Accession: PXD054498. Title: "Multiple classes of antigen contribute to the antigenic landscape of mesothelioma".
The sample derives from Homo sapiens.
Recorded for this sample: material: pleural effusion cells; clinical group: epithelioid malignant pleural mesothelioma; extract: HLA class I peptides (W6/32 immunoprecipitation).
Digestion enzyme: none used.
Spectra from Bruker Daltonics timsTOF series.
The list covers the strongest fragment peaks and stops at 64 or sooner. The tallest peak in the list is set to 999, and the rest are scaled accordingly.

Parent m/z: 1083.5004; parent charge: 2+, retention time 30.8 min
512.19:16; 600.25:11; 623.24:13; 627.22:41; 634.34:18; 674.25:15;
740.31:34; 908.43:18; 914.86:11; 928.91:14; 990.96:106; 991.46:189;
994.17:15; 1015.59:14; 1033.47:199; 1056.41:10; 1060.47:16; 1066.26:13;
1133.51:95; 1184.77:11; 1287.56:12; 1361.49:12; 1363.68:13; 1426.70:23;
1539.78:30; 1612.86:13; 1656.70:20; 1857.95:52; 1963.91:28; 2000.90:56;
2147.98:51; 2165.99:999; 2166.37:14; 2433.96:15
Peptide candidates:
1. GQPENNYKTTPPVLDSDGSF: probable, 90%
Chemical formula: C94H140N24O35
Monoisotopic mass: 2164.9913 Da
Precursor error: -2.3 ppm
Intensity explained: 84%
Cleavages seen: 8 of 19
Measured neutral mass: 2164.986 Da
What each peak is:
512.19:16 (y5); 600.25:11 (?); 623.24:13 (b6-NH3); 627.22:41 (y6); 634.34:18 (?); 674.25:15 (?);
740.31:34 (y7); 908.43:18 (?); 914.86:11 (?); 928.91:14 (b17^2); 990.96:106 (y18^2); 991.46:189 (y18^2 isotope);
994.17:15 (?); 1015.59:14 (?); 1033.47:199 (y10); 1056.41:10 (?); 1060.47:16 (?); 1066.26:13 (?);
1133.51:95 (b10); 1184.77:11 (?); 1287.56:12 (?); 1361.49:12 (?); 1363.68:13 (y13); 1426.70:23 (b13);
1539.78:30 (b14); 1612.86:13 (?); 1656.70:20 (?); 1857.95:52 (?); 1963.91:28 (y18-NH3); 2000.90:56 (b19);
2147.98:51 (?); 2165.99:999 (prec); 2166.37:14 (?); 2433.96:15 (?)